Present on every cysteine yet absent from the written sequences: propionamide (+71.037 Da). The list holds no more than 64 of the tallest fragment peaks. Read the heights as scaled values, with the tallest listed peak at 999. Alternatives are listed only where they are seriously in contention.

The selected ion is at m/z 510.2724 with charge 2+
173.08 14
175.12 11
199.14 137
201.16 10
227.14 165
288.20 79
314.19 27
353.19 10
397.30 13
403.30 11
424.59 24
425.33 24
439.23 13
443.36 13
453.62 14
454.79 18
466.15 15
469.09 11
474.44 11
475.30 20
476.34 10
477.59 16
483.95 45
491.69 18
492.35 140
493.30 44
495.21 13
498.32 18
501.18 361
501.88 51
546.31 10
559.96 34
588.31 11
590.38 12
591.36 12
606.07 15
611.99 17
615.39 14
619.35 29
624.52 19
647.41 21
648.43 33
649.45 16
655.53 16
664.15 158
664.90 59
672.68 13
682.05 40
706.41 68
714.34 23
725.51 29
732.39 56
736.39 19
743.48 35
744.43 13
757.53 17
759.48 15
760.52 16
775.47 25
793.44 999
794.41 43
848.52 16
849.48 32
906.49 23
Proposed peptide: IISSDTDLR
Match probability: 99%
Modified residues: none
Theoretical neutral mass: 1018.5295 Da
Explained intensity: 61%
Backbone bonds with an ion: 5 of 8
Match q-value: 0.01
Neutral mass: 1018.530 Da
Residues the ladder does not order: D5-D7, L8-R9
Fragment matches:
173.08 14 n/a
175.12 11 n/a
199.14 137 a2
201.16 10 n/a
227.14 165 b2
288.20 79 y2
314.19 27 b3
353.19 10 n/a
397.30 13 n/a
403.30 11 n/a
424.59 24 n/a
425.33 24 n/a
439.23 13 n/a
443.36 13 n/a
453.62 14 n/a
454.79 18 n/a
466.15 15 n/a
469.09 11 n/a
474.44 11 n/a
475.30 20 n/a
476.34 10 n/a
477.59 16 n/a
483.95 45 n/a
491.69 18 n/a
492.35 140 n/a
493.30 44 n/a
495.21 13 n/a
498.32 18 n/a
501.18 361 parent-H2O++
501.88 51 n/a
546.31 10 n/a
559.96 34 n/a
588.31 11 n/a
590.38 12 n/a
591.36 12 n/a
606.07 15 n/a
611.99 17 n/a
615.39 14 n/a
619.35 29 y5
624.52 19 n/a
647.41 21 n/a
648.43 33 n/a
649.45 16 n/a
655.53 16 n/a
664.15 158 n/a
664.90 59 n/a
672.68 13 n/a
682.05 40 n/a
706.41 68 y6
714.34 23 b7-H2O
725.51 29 n/a
732.39 56 b7
736.39 19 n/a
743.48 35 n/a
744.43 13 n/a
757.53 17 n/a
759.48 15 n/a
760.52 16 n/a
775.47 25 y7-H2O
793.44 999 y7
794.41 43 y7 isotope
848.52 16 n/a
849.48 32 n/a
906.49 23 y8

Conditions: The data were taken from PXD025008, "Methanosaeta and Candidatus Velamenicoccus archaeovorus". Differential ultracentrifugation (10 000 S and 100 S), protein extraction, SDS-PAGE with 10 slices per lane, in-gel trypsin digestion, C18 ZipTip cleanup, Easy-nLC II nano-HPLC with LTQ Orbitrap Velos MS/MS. The protease here was trypsin. Precursors were fragmented using CID; instrument: LTQ Orbitrap Velos. Fragment masses are of low resolution, good to about 0.5 m/z.